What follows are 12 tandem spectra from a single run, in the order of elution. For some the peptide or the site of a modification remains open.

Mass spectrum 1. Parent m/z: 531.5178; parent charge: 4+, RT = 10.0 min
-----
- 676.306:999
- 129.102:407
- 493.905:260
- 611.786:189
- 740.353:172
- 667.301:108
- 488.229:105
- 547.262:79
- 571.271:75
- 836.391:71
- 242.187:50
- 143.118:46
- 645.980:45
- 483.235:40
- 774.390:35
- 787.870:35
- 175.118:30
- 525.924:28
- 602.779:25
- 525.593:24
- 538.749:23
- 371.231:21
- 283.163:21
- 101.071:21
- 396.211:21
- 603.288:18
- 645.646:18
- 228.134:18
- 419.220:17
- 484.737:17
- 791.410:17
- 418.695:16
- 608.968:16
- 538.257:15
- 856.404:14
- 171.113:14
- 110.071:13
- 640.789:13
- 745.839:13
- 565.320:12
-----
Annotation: 787.87 is y14++, 525.59 is y14+++, 856.40 is y15++, 571.27 is y15+++, 608.97 is y16+++, 171.11 is b2, 129.10 is y1-H2O, 143.12 is a2, 101.07 is Q immonium, 110.07 is H immonium, 525.92 is y14+++ 13C
Proposed sequence: AVQLHGDEGRETVRPDESK
Certainty: 60%
Close rivals: none

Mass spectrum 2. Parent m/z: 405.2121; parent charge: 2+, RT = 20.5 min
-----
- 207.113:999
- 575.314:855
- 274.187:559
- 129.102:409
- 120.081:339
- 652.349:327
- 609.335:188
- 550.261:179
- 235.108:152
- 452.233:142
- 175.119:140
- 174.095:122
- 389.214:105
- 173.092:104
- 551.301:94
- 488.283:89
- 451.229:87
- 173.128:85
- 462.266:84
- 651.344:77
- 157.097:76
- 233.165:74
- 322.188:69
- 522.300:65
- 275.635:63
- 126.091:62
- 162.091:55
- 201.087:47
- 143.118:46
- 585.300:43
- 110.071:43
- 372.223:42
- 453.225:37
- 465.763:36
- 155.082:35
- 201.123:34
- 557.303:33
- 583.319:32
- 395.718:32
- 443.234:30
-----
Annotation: 175.12 is y1, 462.27 is y4, 609.34 is y5, 201.09 is b2, 173.09 is a2, 120.08 is F immonium
Proposed sequence: AEFSLSR
Certainty: 90%
Close rivals: none
Modified residues: none
Chemical formula: C35H56N10O12
Cleavages seen: 3 of 6
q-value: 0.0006

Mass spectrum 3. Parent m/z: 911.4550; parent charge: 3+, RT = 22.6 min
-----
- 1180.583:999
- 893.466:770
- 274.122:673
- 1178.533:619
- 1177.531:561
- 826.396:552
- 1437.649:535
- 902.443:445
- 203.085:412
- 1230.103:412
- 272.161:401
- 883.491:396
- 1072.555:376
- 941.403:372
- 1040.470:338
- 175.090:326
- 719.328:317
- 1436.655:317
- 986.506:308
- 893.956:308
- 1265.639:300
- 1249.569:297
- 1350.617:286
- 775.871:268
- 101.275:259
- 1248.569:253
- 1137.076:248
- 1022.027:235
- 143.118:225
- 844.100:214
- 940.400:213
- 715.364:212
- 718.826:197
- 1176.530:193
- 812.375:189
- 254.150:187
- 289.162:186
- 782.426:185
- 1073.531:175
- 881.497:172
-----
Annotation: 893.47 is y15++, 986.51 is y16++, 1022.03 is y17++, 1072.56 is y18++, 1137.08 is y19++, 1180.58 is y20++, 1265.64 is y22++, 844.10 is y22+++, 203.09 is b2, 274.12 is b3, 175.09 is a2
Proposed sequence: AMAVSETAWGSHKNRPSLEEFEKK
Certainty: 90%
Close rivals: none
Modified residues: none
Chemical formula: C119H186N34O38S
Cleavages seen: 8 of 23
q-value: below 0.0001
Species: Akkermansia muciniphila

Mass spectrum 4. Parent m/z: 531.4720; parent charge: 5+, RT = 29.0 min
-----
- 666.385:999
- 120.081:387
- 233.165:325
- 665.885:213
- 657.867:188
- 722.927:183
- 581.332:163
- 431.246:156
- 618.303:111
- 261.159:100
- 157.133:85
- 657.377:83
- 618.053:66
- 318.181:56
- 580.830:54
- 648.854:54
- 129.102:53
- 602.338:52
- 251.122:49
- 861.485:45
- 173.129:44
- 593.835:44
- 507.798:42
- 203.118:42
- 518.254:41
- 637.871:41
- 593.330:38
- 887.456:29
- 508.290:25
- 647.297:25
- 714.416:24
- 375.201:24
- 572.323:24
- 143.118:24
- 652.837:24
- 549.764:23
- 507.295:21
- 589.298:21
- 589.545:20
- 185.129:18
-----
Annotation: 518.25 is y4, 647.30 is y5, 549.76 is y10++, 618.30 is y11++, 185.13 is b2, 251.12 is y4-NH3++, 157.13 is a2, 120.08 is F immonium
Proposed sequence: AIDSDLLKKFSEAHGISGHEDEVR
Certainty: 60%
Close rivals: none

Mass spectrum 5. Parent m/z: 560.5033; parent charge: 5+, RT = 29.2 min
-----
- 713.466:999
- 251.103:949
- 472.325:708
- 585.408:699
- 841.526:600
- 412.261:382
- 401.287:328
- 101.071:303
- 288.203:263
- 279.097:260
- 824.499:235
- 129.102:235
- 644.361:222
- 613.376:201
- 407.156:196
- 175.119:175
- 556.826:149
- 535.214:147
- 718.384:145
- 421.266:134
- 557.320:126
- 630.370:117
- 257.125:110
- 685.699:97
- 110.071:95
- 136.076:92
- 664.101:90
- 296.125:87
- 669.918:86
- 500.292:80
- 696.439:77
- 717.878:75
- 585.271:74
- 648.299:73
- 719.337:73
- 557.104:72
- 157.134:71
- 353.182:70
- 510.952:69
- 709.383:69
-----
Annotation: 585.27 is y5, 644.36 is b11++, 510.95 is b13+++, 129.10 is y1-H2O, 557.10 is prec-NH3^5, 101.07 is Q immonium, 110.07 is H immonium, 136.08 is Y immonium
Proposed sequence: ATREIYRNLGLKDSLQLLEHGEDK
Certainty: 60%
Close rivals: none

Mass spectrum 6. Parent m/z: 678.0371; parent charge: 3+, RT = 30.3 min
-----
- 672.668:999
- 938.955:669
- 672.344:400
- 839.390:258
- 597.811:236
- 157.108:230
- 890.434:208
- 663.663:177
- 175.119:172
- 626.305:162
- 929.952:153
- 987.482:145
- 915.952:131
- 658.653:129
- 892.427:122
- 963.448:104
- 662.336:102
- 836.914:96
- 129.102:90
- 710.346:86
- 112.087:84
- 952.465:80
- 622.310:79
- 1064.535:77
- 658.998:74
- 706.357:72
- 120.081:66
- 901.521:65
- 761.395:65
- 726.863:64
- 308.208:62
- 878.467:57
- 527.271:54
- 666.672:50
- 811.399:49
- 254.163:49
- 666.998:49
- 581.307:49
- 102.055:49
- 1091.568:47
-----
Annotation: 175.12 is y1, 878.47 is b8, 1091.57 is b10, 157.11 is y1-H2O, 102.06 is E immonium, 112.09 is R-NH3 immonium, 120.08 is F immonium
Proposed sequence: RLGEFAFGVNPAITRPMR
Certainty: 60%
Close rivals: none
Further peaks fit a co-eluting peptide: RPPTEEELTAMRFNWR, charge 3, m/z 678.34; its peaks: 254.16 is b2, 581.31 is b5, 622.31 is y4, 710.35 is b6, 839.39 is b7

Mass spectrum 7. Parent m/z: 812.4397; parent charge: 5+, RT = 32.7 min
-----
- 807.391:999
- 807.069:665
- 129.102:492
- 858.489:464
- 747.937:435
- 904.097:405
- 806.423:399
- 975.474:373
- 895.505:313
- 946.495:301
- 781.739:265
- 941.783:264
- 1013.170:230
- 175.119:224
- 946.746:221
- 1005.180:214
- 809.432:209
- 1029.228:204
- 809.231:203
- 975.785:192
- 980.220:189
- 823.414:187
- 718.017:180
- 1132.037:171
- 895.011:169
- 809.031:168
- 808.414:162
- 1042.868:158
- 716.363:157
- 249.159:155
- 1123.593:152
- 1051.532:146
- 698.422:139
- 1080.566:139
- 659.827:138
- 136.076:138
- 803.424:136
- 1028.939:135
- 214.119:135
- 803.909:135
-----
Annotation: 175.12 is y1, 1123.59 is y22++, 781.74 is y23+++, 858.49 is b17++, 809.03 is prec-NH3^5, 809.23 is prec-NH3^5 13C, 809.43 is prec-NH3^5 13C2
Proposed sequence: GSNIIVRDGGLRGAVIHPSGGEFDVLEIQGNRLTAGAGVR
Certainty: 60%
Close rivals: none

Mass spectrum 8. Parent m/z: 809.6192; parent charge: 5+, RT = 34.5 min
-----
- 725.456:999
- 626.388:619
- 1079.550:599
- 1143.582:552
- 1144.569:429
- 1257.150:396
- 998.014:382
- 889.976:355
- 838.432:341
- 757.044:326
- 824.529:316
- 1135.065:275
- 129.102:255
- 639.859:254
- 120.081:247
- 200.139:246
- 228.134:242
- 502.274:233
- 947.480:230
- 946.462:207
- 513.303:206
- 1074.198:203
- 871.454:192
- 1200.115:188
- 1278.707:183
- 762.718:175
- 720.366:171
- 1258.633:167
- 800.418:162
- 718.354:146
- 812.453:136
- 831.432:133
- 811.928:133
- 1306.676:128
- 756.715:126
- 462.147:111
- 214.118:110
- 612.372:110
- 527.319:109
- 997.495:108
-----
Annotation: 502.27 is y4, 718.35 is y6, 831.43 is y7, 946.46 is y8, 811.93 is y14++, 889.98 is y16++, 947.48 is y17++, 998.01 is y18++, 1079.55 is y19++, 1143.58 is y20++, 762.72 is y20+++, 1200.12 is y21++, 800.42 is y21+++, 1257.15 is y22++, 838.43 is y22+++, 1306.68 is y23++, 871.45 is y23+++, 1074.20 is y29+++, 527.32 is b5, 626.39 is b6, 725.46 is b7, 824.53 is b8, 1135.07 is y20-NH3++, 200.14 is internal-AK, 214.12 is internal-VN, 228.13 is internal-NI, 120.08 is F immonium
Proposed sequence: VLKDAVVVSSGDDFVNIQYTDGVAKVSYKDLTDAQQR
Certainty: 90%
Close rivals: none
Modified residues: none
Chemical formula: C177H283N47O61
Cleavages seen: 17 of 36
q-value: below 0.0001
Species: Akkermansia muciniphila

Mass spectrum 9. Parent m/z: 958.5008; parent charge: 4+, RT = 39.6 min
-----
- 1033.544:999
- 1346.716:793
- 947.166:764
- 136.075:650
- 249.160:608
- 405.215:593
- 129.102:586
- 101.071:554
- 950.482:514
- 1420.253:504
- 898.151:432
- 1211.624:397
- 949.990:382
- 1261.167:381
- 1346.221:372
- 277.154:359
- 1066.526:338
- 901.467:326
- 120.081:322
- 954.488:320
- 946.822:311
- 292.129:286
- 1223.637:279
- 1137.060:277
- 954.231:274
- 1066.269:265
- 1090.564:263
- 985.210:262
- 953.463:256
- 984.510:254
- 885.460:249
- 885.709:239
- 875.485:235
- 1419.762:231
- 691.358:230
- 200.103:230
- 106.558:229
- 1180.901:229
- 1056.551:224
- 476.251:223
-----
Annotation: 691.36 is y12++, 1033.54 is y18++, 1211.62 is y21++, 1261.17 is y22++, 1346.22 is y24++, 1419.76 is y25++, 946.82 is y25+++, 984.51 is y26+++, 1056.55 is y28+++, 277.15 is b2, 405.22 is b3, 476.25 is b4, 1066.53 is b28+++, 129.10 is y1-H2O, 249.16 is a2, 954.23 is prec-NH3++++, 200.10 is internal-QA, 292.13 is internal-YQ, 101.07 is Q immonium, 120.08 is F immonium, 136.08 is Y immonium, 954.49 is prec-NH3++++ 13C, 1346.72 is y24++ 13C, 1420.25 is y25++ 13C
Proposed sequence: IYQASTSELFGLVQEVPQKETTPFYPRSPYGVAK
Certainty: 90%
Close rivals: none
Modified residues: none
Chemical formula: C177H268N42O53
Cleavages seen: 12 of 33
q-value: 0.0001
Species: Akkermansia muciniphila

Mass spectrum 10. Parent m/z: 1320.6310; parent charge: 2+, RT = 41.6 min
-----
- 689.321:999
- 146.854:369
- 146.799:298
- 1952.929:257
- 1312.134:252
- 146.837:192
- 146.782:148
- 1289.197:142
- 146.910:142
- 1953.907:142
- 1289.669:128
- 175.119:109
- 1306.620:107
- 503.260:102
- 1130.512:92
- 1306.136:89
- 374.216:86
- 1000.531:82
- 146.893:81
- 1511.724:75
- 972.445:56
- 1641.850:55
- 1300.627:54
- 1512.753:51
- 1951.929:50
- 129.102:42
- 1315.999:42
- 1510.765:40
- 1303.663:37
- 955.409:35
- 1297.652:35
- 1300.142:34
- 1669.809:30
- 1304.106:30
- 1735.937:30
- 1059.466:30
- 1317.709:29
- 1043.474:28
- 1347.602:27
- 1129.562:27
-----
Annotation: 175.12 is y1, 374.22 is y3, 503.26 is y4, 689.32 is y6, 972.45 is y9, 1059.47 is y10, 1130.51 is y11, 1510.77 is b14, 1951.93 is b19, 955.41 is y9-NH3, 1312.13 is prec-NH3++
Proposed sequence: SLSGAMLALYRMSEASPADGEEQAR
Certainty: 90%
Close rivals: none
Modified residues: none
Chemical formula: C109H178N32O40S2
Cleavages seen: 7 of 24
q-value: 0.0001
Species: Akkermansia muciniphila

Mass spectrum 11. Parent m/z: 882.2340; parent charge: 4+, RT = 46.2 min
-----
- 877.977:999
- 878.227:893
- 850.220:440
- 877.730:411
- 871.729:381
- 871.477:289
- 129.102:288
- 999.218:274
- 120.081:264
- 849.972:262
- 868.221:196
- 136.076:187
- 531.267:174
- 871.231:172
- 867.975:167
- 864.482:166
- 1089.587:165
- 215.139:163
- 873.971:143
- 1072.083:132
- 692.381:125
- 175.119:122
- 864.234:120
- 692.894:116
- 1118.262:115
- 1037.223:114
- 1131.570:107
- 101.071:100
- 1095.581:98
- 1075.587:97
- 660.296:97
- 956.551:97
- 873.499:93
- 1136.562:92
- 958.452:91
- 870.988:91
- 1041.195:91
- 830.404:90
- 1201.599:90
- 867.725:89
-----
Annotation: 175.12 is y1, 531.27 is y4, 660.30 is y5, 958.45 is y8, 1072.08 is y18++, 692.38 is b12++, 999.22 is b26+++, 1037.22 is b27+++, 215.14 is a2, 877.73 is prec-H2O++++, 877.98 is prec-NH3++++, 101.07 is Q immonium, 120.08 is F immonium, 878.23 is prec-NH3++++ 13C
Proposed sequence: ELSALVRSLREELFNLRLQQATGQLENNQR
Certainty: 60%
Close rivals: none

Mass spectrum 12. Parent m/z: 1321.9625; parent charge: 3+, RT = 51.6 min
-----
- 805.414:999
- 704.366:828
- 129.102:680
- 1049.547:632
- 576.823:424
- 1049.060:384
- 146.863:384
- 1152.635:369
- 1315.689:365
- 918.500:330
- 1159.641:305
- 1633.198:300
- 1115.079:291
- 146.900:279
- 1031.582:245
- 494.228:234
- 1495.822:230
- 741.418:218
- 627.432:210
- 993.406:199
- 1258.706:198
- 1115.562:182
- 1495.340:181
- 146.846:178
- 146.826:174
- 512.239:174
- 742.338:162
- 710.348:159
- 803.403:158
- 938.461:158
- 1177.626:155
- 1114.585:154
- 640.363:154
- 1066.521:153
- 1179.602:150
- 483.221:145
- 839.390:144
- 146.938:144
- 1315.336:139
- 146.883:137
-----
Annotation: 494.23 is y4, 704.37 is y6, 805.41 is y7, 918.50 is y8, 1031.58 is y9, 1159.64 is y10, 1258.71 is y11, 1049.06 is y19++, 129.10 is y1-H2O, 640.36 is y6-CH4SO, 741.42 is y7-CH4SO, 483.22 is internal-PGDNV, 512.24 is internal-PEGVE
Proposed sequence: TTDVTGCCTLPEGVEMVMPGDNVNLEVQLITPIAM(ox)EK
Certainty: 90%
Close rivals: none
Modified residues: oxidation on M35
Chemical formula: C167H279N41O59S5
Cleavages seen: 8 of 36
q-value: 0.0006
Species: Akkermansia muciniphila

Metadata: Sample from Akkermansia muciniphila ATCC BAA-835. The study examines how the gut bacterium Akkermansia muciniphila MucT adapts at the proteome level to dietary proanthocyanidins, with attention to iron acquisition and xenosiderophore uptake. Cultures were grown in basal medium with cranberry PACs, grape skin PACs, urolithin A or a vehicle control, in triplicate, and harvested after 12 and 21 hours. The sample: strain: MucT (ATCC BAA-835); material: cells; medium: basal medium; treatment: vehicle control; time: 21 h. Enzyme: trypsin. The instrument was Orbitrap Exploris 480, and the fragmentation method was HCD.